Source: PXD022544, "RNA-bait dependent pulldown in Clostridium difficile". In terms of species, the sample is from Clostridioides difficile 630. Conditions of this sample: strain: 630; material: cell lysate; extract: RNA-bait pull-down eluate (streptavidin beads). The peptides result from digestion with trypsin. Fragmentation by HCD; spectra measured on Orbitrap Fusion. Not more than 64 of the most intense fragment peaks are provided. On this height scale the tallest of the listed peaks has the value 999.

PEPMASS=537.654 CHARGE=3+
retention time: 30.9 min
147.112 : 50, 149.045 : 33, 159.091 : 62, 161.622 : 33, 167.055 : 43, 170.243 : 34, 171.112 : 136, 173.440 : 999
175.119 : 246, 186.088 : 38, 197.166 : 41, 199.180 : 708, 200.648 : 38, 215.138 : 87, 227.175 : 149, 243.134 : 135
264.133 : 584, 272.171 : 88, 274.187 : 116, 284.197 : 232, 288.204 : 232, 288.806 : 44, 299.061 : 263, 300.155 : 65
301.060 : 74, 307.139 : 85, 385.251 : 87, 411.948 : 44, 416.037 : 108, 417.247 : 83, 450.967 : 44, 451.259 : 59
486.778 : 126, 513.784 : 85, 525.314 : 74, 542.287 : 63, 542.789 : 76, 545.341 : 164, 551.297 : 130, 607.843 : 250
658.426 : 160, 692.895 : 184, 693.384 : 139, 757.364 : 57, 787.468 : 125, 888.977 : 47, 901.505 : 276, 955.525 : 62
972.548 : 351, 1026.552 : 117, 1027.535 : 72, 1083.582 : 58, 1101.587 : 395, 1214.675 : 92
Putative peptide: IIGLLEANEIKEIR [confident, 99%]
Modified residues: none | Molecular formula: C72H127N19O22 | Bond coverage: 12 of 13 | Organism: Clostridioides difficile
Matched peaks: 199.180 [a_2]; 1101.587 [y_9]; 972.548 [y_8]; 901.505 [y_7]; 607.843 [y_10²⁺]; 175.119 [y_1]; 284.197 [b_3]; 288.204 [y_2]; 692.895 [y_12²⁺]; 545.341 [y_4]; 658.426 [y_5]; 227.175 [b_2]; 171.112 [internal-IG]; 243.134 [internal-LE]; 551.297 [y_9²⁺]; 486.778 [y_8²⁺]; 787.468 [y_6]; 1214.675 [y_10]; 215.138 [internal-LE-CO]; 417.247 [y_3]; 542.789 [y_9-NH3²⁺]; 955.525 [y_8-NH3]; 451.259 [y_7²⁺]; 1083.582 [y_9-H2O]; 186.088 [internal-AN]